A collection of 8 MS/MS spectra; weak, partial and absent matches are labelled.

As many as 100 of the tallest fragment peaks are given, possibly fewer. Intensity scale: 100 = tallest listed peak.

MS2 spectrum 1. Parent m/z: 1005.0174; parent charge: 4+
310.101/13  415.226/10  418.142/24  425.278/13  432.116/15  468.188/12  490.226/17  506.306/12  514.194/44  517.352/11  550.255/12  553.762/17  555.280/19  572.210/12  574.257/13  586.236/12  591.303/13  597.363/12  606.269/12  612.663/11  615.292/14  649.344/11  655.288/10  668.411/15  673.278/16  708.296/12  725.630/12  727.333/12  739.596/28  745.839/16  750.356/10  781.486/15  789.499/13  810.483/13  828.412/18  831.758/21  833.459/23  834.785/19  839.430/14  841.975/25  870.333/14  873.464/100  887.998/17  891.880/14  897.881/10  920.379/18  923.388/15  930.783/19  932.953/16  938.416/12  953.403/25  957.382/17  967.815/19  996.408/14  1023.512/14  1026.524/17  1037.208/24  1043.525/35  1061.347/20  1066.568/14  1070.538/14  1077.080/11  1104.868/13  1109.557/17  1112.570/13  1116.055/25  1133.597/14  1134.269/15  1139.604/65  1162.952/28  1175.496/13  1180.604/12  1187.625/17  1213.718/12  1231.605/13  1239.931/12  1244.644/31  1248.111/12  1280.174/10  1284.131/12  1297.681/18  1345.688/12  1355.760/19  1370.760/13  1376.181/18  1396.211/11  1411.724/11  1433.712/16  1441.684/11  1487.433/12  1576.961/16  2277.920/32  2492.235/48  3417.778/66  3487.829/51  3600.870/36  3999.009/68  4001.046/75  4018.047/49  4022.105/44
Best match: QC(cam)ELAPTLLTAMEGKPQPQQDSLMHLLIPTLFHMK
Confidence: possible
Fragment ions: y7 at 873.464 | b4-NH3 at 514.194 | y31^3 at 1162.952 | b3 at 418.142 | y21^3 at 834.785 | b9 at 1026.524 | y20^2 at 1187.625 | b10-H2O at 1109.557 | y18-NH3^2 at 1066.568 | b11-H2O at 1180.604 | b13-NH3 at 1441.684 | y22^2 at 1280.174

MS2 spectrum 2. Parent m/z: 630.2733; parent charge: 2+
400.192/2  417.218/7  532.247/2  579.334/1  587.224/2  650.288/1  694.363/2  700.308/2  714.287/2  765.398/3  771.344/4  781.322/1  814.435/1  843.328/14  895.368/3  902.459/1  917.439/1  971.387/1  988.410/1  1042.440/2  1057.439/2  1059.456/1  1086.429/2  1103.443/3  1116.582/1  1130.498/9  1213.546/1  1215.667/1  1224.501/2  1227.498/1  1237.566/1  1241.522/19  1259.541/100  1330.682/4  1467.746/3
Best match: unassigned

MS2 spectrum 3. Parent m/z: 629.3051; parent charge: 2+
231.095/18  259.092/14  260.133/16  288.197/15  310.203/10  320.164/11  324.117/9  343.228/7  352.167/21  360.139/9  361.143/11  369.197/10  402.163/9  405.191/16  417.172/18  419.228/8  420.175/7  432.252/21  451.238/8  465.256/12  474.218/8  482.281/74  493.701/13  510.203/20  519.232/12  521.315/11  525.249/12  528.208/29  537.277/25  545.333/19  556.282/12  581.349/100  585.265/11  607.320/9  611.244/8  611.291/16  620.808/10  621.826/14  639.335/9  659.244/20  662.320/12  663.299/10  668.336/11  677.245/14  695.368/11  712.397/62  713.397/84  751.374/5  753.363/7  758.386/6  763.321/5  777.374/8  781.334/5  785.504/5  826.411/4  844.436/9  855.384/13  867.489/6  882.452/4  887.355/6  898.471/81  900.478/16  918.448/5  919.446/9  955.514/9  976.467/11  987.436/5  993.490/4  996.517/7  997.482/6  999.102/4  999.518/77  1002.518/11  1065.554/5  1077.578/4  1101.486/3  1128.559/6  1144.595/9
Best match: no confident match

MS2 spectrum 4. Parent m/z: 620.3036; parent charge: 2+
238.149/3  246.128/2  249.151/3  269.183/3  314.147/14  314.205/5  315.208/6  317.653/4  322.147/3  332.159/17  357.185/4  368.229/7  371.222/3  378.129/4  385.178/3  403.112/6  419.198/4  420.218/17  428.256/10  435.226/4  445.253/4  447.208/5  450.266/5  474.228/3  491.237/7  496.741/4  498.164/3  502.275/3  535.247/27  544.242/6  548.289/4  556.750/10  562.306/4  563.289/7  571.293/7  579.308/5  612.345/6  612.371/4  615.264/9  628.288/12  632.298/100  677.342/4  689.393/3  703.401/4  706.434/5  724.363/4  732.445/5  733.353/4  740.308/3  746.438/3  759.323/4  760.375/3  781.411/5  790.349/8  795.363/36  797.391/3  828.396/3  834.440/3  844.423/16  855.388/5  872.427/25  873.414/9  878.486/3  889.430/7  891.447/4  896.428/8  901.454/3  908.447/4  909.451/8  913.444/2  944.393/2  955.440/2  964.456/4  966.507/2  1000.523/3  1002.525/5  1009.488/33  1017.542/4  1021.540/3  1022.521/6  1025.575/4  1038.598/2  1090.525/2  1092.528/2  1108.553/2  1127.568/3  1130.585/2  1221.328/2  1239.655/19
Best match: unknown

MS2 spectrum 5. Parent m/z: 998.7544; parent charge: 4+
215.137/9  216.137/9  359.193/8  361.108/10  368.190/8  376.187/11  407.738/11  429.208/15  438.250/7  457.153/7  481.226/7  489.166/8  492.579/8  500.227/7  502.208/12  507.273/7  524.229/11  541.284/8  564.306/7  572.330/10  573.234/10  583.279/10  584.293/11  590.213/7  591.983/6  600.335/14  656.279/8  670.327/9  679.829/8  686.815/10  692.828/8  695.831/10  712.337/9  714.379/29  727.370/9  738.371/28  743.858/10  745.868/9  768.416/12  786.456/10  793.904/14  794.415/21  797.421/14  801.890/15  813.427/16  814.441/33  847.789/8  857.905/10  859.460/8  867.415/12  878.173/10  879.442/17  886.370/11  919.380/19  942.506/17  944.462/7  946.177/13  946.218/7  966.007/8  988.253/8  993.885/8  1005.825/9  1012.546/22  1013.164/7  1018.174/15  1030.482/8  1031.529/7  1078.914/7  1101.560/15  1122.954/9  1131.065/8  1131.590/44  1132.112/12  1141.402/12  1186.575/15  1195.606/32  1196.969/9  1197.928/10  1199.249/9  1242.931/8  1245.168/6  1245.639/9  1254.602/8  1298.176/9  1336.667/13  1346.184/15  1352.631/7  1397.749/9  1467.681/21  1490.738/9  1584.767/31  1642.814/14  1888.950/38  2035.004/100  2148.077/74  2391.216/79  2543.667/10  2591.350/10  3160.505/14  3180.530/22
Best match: TLGLSQNVQAC(cam)ETTVELLFDSVIHLGC(cam)KPYLDSQR
Confidence: probable
Precursor mass error: +1.6 ppm
Fragment ions: y17 at 2035.004 | y18 at 2148.077 | y20^2 at 1195.606 | b15-H2O at 1584.767 | b7 at 714.379 | b10 at 1012.546 | y23^2 at 1346.184 | int. SQNV at 429.208 | y20^3 at 797.421 | b6 at 600.335 | y13^2 at 793.904 | y11 at 1336.667 | int. LFD at 376.187 | b2 at 215.137 | y25^2 at 1490.738 | y16^2 at 944.462 | y21^2 at 1245.168

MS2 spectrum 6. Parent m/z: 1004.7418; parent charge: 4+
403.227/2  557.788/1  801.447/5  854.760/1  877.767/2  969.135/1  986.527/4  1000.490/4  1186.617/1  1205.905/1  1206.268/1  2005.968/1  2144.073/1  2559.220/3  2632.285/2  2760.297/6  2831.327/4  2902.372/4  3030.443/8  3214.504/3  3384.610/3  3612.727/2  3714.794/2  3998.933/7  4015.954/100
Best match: RC(cam)EQVQPGYFRPFLDHLTWEAEAAQGQGLEVVER
Confidence: possible
Fragment ions: parent at 4015.954 | b25 at 3030.443 | b22 at 2760.297 | y7 at 801.447 | y9 at 986.527 | parent-NH3^4 at 1000.490 | b24 at 2902.372 | b23 at 2831.327 | y3 at 403.227 | b21^3 at 877.767 | y10^2 at 557.788 | b17 at 2144.073

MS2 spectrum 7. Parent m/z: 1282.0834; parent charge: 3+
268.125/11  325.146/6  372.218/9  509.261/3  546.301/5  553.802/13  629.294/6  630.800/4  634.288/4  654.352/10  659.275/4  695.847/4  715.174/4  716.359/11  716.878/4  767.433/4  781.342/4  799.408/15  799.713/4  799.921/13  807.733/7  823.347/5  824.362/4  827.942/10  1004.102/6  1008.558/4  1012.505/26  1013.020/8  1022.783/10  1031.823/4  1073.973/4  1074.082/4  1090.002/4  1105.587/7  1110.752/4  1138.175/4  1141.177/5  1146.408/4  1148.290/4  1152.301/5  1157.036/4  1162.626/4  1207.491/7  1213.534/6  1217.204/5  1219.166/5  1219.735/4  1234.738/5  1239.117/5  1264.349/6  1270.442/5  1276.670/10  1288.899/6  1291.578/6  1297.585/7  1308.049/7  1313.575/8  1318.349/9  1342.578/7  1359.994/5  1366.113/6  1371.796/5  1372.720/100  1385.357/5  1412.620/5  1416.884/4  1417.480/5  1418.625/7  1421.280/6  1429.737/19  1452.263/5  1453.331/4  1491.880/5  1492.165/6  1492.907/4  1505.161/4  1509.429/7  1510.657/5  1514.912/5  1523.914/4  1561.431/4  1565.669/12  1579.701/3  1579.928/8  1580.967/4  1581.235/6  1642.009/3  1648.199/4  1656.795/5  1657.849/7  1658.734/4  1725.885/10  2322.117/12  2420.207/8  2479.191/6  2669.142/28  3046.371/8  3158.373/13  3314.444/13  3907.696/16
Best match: LGLYM(ox)ATVLSGLAIHSLIVLPLLYFIVVRKNPFR isolated at M+1
Confidence: unlikely
Competing matches: LNEAFDFLLAFFILAC(cam)VLIIILIYKVIQFKQK (unlikely)
The fragments do not clearly separate these candidates.
Fragment ions (top candidate): y28-H2O^2 at 1580.967

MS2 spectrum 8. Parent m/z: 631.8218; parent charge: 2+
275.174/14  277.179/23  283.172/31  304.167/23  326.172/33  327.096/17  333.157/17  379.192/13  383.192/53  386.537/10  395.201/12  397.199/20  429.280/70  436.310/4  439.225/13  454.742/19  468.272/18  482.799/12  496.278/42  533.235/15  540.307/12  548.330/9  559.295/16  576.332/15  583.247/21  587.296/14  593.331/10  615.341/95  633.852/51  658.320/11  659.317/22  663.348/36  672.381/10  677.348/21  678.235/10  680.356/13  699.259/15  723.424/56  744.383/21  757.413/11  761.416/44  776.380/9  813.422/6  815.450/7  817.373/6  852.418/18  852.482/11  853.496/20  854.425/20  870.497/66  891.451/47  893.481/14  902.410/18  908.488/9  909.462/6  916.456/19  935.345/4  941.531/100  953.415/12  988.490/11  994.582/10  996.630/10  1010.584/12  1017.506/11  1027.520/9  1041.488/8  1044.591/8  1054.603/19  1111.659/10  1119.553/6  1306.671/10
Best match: unknown

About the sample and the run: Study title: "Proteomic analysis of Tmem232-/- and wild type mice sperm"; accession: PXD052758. The sample material stems from Mus musculus. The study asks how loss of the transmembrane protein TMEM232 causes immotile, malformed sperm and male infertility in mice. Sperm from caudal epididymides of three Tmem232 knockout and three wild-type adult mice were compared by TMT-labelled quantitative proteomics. Digestion: trypsin. MS instrument: timsTOF Pro. Note that fragments of known charge are reported as if singly charged.